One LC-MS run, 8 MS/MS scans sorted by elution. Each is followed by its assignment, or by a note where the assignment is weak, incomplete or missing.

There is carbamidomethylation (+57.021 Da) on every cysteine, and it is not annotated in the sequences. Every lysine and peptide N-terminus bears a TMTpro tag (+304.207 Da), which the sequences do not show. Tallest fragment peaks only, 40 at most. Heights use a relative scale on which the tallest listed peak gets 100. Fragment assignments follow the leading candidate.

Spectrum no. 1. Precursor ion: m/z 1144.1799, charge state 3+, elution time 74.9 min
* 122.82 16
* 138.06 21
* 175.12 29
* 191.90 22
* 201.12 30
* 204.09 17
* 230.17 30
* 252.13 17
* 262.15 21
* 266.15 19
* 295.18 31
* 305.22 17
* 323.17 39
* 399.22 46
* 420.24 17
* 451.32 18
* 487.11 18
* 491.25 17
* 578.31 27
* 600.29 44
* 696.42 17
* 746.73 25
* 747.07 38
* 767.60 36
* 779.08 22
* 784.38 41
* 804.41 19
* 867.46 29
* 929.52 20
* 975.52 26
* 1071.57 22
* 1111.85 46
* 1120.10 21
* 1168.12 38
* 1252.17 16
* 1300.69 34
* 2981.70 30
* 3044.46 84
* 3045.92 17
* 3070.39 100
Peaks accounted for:
175.12,y1 +R
600.29,y5
929.52,b5
305.22,intact tag
Candidate sequences: {"CHTLLS[Phospho]PVTEESGEEGTNSEISSPPACR picked at isotope +2": 0.20, "CHTLLSPVTEESGEEGTNSEISS[Phospho]PPACR picked at isotope +2": 0.15, "DVAGPQSESDLEESGPAAEWS[Phospho]GDGSGSLRR": 0.15, "something else": 0.50}
Neutral mass: 3429.518 Da (M+2 peak)

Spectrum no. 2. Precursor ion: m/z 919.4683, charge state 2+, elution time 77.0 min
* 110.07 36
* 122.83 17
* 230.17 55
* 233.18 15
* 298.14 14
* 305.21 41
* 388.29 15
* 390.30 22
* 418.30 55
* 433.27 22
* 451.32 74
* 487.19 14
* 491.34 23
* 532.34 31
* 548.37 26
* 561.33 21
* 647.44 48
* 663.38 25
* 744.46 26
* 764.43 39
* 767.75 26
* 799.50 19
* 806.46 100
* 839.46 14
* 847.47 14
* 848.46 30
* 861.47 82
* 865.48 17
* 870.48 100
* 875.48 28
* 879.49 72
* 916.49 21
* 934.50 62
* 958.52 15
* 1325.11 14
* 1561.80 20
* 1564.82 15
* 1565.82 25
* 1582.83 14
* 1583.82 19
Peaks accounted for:
451.32,y1 +K
806.46,y4 +PEE
418.30,b1 +L
532.34,b2 +N
663.38,b3 +M
764.43,b4 +T
865.48,b5 +T
875.48,y5-H3PO4
847.47,b5-H2O
934.50,b6-H3PO4
390.30,a1
870.48,precursor-H3PO4++
305.21,intact tag
Candidate sequences: {"LNMTTS[Phospho]PEEK": 0.99}
Modifications: phosphorylation on S6; From protein: GMP synthase [glutamine-hydrolyzing] (Gmps, Q3THK7); Neutral mass: 1836.922 Da

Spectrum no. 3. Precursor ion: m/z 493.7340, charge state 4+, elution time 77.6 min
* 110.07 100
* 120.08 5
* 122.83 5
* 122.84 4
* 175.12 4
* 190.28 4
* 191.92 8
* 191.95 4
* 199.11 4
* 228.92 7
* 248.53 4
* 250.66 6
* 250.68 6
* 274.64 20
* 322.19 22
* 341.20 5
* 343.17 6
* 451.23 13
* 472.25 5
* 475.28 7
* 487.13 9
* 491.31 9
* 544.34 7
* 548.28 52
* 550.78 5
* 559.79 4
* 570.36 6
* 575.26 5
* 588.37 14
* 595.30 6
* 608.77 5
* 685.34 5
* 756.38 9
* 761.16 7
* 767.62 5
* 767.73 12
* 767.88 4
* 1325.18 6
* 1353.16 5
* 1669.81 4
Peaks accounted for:
175.12,y1 +R
322.19,y2 +F
451.23,y3 +E
548.28,y4 +P
274.64,y4++
685.34,y5 +H
343.17,y5++
756.38,y6 +A
575.26,y9++ +N[Deamidated]FM
608.77,b7++
475.28,b2-H3PO4
588.37,b3-H3PO4
559.79,b7-H3PO4++
595.30,b8-H3PO4++
110.07,H immonium
120.08,F immonium
Candidate sequences: {"T[Phospho]SIHN[Deamidated]FMAHPEFR": 0.90}
Modifications: phosphorylation on T1 and deamidation on N5; From protein: Plasma membrane calcium-transporting ATPase 2 (Atp2b2, Q9R0K7); Neutral mass: 1970.907 Da

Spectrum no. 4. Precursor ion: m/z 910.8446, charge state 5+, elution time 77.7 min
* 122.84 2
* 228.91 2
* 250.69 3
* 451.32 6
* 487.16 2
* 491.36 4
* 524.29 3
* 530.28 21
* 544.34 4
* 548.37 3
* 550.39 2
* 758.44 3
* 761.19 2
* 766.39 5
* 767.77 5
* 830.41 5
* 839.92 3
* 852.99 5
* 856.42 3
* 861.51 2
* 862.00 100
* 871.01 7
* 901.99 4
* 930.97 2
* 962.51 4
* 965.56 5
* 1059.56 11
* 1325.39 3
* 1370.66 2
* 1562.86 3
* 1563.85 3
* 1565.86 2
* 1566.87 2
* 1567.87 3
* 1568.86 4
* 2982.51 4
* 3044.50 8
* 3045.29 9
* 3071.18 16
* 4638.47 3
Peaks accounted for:
766.39,y6
962.51,y8 +PV
1059.56,y9 +P
530.28,y9++
1562.86,y14
524.29,b6++
830.41,b13-H3PO4++
Candidate sequences: {"RPHHSQPASACGS[Phospho]LSPASQTS[Phospho]PPSPPPPLVPPVPEDLHR picked at isotope +1": 0.10, "RPHHSQPASACGS[Phospho]LSPASQTSPPS[Phospho]PPPPLVPPVPEDLHR picked at isotope +1": 0.05, "RPHHSQPAS[Phospho]ACGSLSPASQTS[Phospho]PPSPPPPLVPPVPEDLHR picked at isotope +1": 0.05, "RPHHSQPASACGS[Phospho]LS[Phospho]PASQTSPPSPPPPLVPPVPEDLHR picked at isotope +1": 0.05, "something else": 0.75}
Neutral mass: 4549.187 Da (M+1 peak)

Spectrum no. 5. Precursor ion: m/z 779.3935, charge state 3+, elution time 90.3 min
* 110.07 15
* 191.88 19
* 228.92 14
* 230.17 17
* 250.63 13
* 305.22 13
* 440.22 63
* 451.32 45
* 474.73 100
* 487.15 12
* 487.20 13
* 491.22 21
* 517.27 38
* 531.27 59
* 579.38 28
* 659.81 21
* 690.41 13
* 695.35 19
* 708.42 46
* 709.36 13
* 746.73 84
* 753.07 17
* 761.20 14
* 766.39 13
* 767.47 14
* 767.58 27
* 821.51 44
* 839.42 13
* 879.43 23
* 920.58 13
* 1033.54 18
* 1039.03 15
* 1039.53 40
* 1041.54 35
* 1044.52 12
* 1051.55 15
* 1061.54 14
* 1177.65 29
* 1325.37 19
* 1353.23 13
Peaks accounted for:
451.32,y1 +K
579.38,y2 +Q
708.42,y3 +E
821.51,y4 +L
920.58,y5 +V
1177.65,y7 +PC
879.43,b5
440.22,b5++
690.41,y3-H2O
474.73,b6-H3PO4++
1061.54,b7-H3PO4
531.27,b7-H3PO4++
659.81,b9-H3PO4++
746.73,precursor-H3PO4+++
305.22,intact tag
Candidate sequences: {"MDRGN[Deamidated]S[Phospho]LPCVLEQK": 0.90}
Modifications: deamidation on N5 and phosphorylation on S6; From protein: Dematin (Dmtn, Q9WV69); Neutral mass: 2335.159 Da

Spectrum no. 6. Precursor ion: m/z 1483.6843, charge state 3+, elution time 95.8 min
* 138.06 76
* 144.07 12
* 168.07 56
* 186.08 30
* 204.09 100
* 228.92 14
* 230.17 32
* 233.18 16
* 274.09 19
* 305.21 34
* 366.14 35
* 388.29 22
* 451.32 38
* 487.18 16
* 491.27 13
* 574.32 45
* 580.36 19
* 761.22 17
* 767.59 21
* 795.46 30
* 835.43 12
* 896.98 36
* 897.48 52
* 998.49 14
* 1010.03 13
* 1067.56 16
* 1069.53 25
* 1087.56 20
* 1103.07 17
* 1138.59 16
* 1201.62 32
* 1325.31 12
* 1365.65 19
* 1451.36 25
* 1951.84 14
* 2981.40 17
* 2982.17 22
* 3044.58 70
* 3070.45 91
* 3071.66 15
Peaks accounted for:
451.32,y1 +K
580.36,y2 +E
795.46,y4 +SQ
1087.56,y6 +YE
1365.65,y8 +YD
574.32,b3 +PGD
835.43,b5 +FN
998.49,b6 +Y
1069.53,b7 +A
896.98,b10++ +YQK
1010.03,b12++ +PE
305.21,intact tag
897.48,b10++ isotope
Candidate sequences: {"PGDFNYAYQKPENAAGS[Phospho]PDEEDYDYESQEK": 0.90}
Modifications: phosphorylation on S17; From protein: Microtubule-associated protein 1B (Map1b, P14873); Neutral mass: 4448.031 Da

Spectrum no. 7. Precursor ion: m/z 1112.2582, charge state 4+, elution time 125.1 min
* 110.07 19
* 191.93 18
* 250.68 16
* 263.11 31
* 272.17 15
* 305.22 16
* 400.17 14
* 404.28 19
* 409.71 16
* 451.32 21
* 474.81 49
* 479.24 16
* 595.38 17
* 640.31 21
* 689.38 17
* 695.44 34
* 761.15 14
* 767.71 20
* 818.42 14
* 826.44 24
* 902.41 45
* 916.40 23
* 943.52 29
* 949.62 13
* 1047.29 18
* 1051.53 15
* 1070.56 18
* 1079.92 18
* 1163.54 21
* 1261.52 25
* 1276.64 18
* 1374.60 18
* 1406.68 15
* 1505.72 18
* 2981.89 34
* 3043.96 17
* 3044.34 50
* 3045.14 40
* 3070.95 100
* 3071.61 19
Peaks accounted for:
263.11,y2 +PM[Oxidation]
400.17,y3 +H
902.41,y7
404.28,b1 +V
916.40,b5
1261.52,b8 +SEE
1374.60,b9 +I
689.38,b4-H3PO4
818.42,b5-H3PO4
1163.54,b8-H3PO4
1276.64,b9-H3PO4
1051.53,b16-H3PO4++
479.24,PPFH internal
640.31,PELYH internal
110.07,H immonium
305.22,intact tag
Candidate sequences: {"VSS[Phospho]EESEEIPPFHPLHPFPSLSENEDTQPELYHPM[Oxidation]": 0.45, "VS[Phospho]SEESEEIPPFHPLHPFPSLSENEDTQPELYHPM[Oxidation]": 0.45}
Neutral mass: 4445.004 Da

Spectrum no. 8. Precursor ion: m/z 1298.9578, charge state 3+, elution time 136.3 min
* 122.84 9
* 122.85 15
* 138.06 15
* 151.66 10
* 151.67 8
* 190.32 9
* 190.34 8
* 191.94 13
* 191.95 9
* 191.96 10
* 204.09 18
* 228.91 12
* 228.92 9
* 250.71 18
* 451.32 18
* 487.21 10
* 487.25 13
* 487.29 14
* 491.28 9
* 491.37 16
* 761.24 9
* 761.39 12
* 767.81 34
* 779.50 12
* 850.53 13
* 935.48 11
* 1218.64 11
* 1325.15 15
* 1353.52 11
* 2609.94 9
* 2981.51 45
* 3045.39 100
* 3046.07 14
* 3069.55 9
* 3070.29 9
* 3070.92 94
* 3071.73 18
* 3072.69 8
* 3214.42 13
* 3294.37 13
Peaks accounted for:
451.32,y1 +K
779.50,y4 +SLQ
850.53,y5 +A
935.48,b6
1218.64,b9-H3PO4
Candidate sequences: {"NETASQTS[Phospho]LPDVNNEGDQAVMEETVASLQK picked at isotope +1": 0.25, "NETASQT[Phospho]SLPDVNNEGDQAVMEETVASLQK picked at isotope +1": 0.15, "NETASQTSLPDVNNEGDQAVMEET[Phospho]VASLQK picked at isotope +1": 0.05, "NETASQT[Phospho]SLPDVN[Deamidated]NEGDQAVMEETVASLQK": 0.05, "something else": 0.50}
Neutral mass: 3893.852 Da (M+1 peak)

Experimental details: Organism: Mus musculus. Recorded for this sample: material: whole brain; time: postnatal day 21; extract: phosphopeptide immunoaffinity enrichment. Enzyme: trypsin. The fragmentation method was HCD, and the measurements were made on Orbitrap Fusion.